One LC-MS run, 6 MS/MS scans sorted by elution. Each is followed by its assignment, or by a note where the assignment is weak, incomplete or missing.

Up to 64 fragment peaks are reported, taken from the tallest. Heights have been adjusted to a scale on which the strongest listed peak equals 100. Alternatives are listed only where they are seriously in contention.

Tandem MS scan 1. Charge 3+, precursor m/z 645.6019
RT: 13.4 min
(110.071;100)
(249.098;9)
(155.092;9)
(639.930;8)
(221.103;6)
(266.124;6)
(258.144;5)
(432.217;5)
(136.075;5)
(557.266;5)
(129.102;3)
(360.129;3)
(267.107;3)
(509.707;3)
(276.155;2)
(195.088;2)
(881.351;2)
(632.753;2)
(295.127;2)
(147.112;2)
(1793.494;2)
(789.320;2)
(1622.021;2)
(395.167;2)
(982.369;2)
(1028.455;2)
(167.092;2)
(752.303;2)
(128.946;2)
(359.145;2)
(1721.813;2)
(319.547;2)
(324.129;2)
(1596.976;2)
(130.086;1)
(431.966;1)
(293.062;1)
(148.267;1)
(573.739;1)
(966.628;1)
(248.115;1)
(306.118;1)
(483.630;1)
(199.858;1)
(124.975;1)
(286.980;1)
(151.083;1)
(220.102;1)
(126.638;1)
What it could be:
  HQEHGYEHQN(+0.98)DSGHEK via the M+2 peak: probable
PTMs: deamidation on N10
Theoretical neutral mass: 1931.7783 Da
Peak labels: 110.071 Imm-H, 129.102 y1-H2O, 130.086 y1-NH3, 136.075 Imm-Y, 147.112 y1, 167.092 int. HG-CO, 195.088 int. HG, 248.115 b2-H2O, 249.098 b2-NH3, 258.144 y2-H2O, 266.124 b2, 267.107 int. EH, 276.155 y2, 295.127 b5 2+, 306.118 int. EHG-H2O, 324.129 int. EHG, 395.167 b3, 509.707 b8 2+, 557.266 y5, 573.739 b9 2+, 752.303 b6, 881.351 b7

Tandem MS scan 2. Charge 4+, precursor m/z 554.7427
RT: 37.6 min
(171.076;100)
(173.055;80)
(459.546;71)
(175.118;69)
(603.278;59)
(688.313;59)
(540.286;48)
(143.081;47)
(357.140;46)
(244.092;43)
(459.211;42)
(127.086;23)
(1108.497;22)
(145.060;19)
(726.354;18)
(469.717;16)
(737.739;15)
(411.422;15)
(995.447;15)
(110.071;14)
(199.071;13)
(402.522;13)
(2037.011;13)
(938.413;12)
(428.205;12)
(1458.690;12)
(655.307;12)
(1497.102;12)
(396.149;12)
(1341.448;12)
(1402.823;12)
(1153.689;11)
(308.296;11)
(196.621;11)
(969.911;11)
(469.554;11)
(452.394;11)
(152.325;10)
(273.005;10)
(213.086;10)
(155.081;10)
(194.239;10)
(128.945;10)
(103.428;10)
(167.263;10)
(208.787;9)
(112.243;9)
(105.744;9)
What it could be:
  DGAP(+15.99)GEGP(+15.99)GAP(+15.99)GPP(+15.99)GPDADLHDR: favoured
Peak labels: 110.071 Imm-H, 127.086 int. GP-CO, 143.081 int. P(+15.99)G-CO, 145.060 a2, 155.081 int. GP, 171.076 int. P(+15.99)G, 173.055 b2, 175.118 y1, 213.086 int. PD, 244.092 b3, 357.140 b4, 396.149 b5-H2O, 402.522 y11 3+, 459.211 y13 3+, 459.546 y13 3+ 13C, 469.717 y8 2+, 540.286 y4, 603.278 y11 2+, 655.307 y5, 688.313 y13 2+, 726.354 y6, 995.447 y9, 1108.497 y10

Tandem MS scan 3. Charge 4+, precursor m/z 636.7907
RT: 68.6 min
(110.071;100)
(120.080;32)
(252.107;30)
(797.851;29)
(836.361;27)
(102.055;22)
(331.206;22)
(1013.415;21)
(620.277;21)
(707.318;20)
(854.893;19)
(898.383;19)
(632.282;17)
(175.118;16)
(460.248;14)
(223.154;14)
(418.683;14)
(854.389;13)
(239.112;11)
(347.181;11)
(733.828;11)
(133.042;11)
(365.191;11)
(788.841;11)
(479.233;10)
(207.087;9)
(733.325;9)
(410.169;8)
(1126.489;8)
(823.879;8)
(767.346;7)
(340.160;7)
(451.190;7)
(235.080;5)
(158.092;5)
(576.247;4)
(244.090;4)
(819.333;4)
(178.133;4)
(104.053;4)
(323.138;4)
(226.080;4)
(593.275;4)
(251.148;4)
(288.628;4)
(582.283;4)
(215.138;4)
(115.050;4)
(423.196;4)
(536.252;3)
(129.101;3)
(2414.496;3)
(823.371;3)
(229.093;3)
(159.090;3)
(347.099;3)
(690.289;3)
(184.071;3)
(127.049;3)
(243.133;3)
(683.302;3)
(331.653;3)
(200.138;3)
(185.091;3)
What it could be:
  HNLNGGNELETTHIDMFC(+57.02)EGVR via the M+1 peak: secure
PTMs: carbamidomethylation on C18
Theoretical neutral mass: 2542.1329 Da
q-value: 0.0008
Peak labels: 102.055 Imm-E, 104.053 Imm-M, 110.071 Imm-H, 115.050 int. GG, 120.080 Imm-F, 133.042 Imm-C(cam), 158.092 y1-NH3, 175.118 y1, 215.138 int. EL-CO, 223.154 int. HI-CO, 226.080 int. NE-H2O, 229.093 int. NGG, 235.080 b2-NH3, 239.112 int. TH, 243.133 int. EL, 244.090 int. NE, 251.148 int. HI, 252.107 b2, 288.628 b6-NH3 2+, 331.206 y3, 340.160 int. TTH, 347.099 int. C(+57.02)EG, 347.181 b3-H2O, 365.191 b3, 410.169 b8-NH3 2+, 418.683 b8 2+, 460.248 y4, 479.233 b4, 536.252 b5, 576.247 b6-NH3, 593.275 b6, 620.277 y5, 632.282 y10 2+, 690.289 b7-NH3, 707.318 b7, 733.325 y12 2+, 733.828 y12 2+ 13C, 767.346 y6, 788.841 y13-H2O 2+, 797.851 y13 2+, 819.333 b8-NH3, 823.371 b15 2+, 823.879 b15 2+ 13C, 836.361 b8, 854.389 y14 2+, 854.893 y14 2+ 13C, 898.383 y7, 1013.415 y8, 1126.489 y9

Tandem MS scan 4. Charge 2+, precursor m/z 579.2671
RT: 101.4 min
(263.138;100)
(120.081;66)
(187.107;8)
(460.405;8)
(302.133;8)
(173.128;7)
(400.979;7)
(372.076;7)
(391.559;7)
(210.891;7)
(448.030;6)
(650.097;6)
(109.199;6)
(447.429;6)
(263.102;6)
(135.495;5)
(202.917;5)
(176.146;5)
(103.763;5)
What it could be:
  VSDFFQGNPF: uncertain
Peak labels: 120.081 Imm-F, 187.107 b2, 263.102 int. DF, 263.138 y2, 302.133 b3

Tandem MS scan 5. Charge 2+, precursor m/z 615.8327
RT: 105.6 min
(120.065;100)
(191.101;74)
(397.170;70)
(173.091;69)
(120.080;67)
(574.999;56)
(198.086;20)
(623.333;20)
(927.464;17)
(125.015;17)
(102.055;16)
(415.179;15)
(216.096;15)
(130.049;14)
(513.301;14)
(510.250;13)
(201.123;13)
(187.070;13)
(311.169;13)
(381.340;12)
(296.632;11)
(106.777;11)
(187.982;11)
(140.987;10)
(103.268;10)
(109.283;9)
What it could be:
  EGLDLLNTAIAT: probable
PTMs: none
Theoretical neutral mass: 1229.6503 Da
Precursor error: +0.4 ppm
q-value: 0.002
Peak labels: 102.055 a1, 120.065 y1, 173.091 y2-H2O, 187.070 b2, 191.101 y2, 198.086 int. NT-H2O, 216.096 int. NT, 397.170 b4-H2O, 415.179 b4, 510.250 b5-H2O, 623.333 b6-H2O, 927.464 b9

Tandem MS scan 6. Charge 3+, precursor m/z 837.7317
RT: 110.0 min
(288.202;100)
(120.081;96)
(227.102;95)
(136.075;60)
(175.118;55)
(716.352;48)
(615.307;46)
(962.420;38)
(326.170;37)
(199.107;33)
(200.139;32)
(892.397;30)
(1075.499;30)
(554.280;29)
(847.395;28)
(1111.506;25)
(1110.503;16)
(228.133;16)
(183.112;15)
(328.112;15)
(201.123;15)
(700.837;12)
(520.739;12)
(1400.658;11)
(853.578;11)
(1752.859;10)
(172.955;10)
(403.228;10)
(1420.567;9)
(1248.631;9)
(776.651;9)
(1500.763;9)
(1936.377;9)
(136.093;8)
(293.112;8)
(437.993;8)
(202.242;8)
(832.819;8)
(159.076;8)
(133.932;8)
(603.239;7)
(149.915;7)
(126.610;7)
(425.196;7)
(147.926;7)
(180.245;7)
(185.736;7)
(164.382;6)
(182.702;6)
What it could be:
  QVYEN(+0.98)GTVFAPEVLDMTPDDIR via the M+1 peak: probable
PTMs: deamidation on N5
Theoretical neutral mass: 2509.1683 Da
Peak labels: 120.081 Imm-F, 136.075 Imm-Y, 136.093 y2-NH3 2+, 159.076 int. GT, 175.118 y1, 183.112 int. TV-H2O, 199.107 int. TP, 200.139 a2, 201.123 int. TV, 227.102 int. PE, 228.133 b2, 288.202 y2, 293.112 int. YE, 326.170 int. PEV, 328.112 int. PDD, 403.228 y3, 554.280 int. PEVLD, 615.307 y5, 700.837 y12 2+, 716.352 y6, 847.395 y7, 892.397 b8, 962.420 y8, 1075.499 y9, 1110.503 b10, 1111.506 b10 13C, 1400.658 y12

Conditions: The biological source of the sample is Brugia malayi. Recorded for this sample: material: whole worms; time: adult female; treatment: PNGase F deglycosylation in 18O water; extract: total tryptic peptides (no enrichment). Proteins were cut into peptides with trypsin. Precursors were fragmented using HCD; instrument: Q Exactive.